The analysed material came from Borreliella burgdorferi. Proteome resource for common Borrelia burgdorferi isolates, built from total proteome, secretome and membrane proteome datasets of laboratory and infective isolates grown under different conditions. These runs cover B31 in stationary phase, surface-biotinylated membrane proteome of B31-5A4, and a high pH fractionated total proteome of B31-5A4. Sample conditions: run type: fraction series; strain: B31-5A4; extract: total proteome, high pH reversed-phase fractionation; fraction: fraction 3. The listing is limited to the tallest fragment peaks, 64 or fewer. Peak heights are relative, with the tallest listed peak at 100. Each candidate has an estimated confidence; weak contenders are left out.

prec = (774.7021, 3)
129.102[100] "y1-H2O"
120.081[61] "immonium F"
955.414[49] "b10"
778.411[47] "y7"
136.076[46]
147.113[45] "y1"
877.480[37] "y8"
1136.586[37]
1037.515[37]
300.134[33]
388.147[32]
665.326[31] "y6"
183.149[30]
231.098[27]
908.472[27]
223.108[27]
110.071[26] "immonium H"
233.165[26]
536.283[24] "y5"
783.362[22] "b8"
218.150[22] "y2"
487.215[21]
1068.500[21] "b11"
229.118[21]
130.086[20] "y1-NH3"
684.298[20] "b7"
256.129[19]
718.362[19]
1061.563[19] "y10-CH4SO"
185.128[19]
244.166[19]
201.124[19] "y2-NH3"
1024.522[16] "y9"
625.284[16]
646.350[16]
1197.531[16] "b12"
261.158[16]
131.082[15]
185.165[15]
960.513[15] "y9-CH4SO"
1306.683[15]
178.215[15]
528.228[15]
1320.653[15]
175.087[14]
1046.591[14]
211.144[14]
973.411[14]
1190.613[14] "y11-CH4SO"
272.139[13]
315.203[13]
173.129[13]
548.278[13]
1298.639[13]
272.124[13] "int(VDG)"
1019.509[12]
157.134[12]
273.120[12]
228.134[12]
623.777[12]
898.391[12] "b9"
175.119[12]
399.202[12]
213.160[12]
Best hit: GN(deam)SHSSIVDGLETM(ox)VLENGFAK (prob. 99%)
Elemental formula: C98H156N26O37S; Precursor mass error: -0.0 ppm; Share of listed intensity explained: 45%; Bond coverage: 13 of 21; Order taken from the database: G1-I7, N18-F20